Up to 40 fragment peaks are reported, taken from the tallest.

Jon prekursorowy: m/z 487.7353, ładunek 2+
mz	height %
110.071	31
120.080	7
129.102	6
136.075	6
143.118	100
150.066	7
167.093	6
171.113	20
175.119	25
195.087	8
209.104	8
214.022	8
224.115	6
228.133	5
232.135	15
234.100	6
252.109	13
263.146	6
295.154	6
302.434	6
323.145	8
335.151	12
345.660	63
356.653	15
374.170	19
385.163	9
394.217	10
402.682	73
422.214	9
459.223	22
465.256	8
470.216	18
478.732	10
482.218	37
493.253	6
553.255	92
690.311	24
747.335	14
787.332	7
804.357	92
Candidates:
#1 GLGGHAFC(cam)R, almost certain
Modified residues: carbamidomethylation on C8
Molecular formula: C41H63N15O11S
Theoretical neutral mass: 973.4552 Da
Precursor error: +0.8 ppm
Backbone bonds with an ion: 8 of 8
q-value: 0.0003
Source protein: Coagulation factor XII (F12, P00748)
Location: 259-267
Species: Homo sapiens
Precursor neutral mass: 973.456 Da
Order not shown by the fragments: none
Fragment annotation: 143.118 a2, 553.255 y4, 804.357 y7, 402.682 y7++, 345.660 y5++, 482.218 y3, 110.071 imm(H), 175.119 y1, 690.311 y5, 459.223 y8++, 171.113 b2, 374.170 y6++, 747.335 y6, 252.109 int. GGH, 335.151 y2, 478.732 precursor-H2O++, 394.217 a5, 422.214 b5, 195.087 int. GH, 209.104 int. HA, 465.256 a6, 323.145 int. GGHA, 120.080 imm(F), 787.332 y7-NH3, 167.093 int. GH-CO, 493.253 b6, 228.133 b3

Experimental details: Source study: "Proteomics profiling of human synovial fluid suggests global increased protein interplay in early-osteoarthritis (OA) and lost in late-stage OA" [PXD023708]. Organism of origin: Homo sapiens. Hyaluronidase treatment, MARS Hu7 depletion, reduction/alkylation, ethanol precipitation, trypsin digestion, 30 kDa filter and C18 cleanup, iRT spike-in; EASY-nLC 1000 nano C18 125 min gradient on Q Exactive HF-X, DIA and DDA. The sample: material: synovial fluid; clinical group: knee osteoarthritis. Digest: trypsin. Run on Q Exactive HF-X, fragmented with HCD.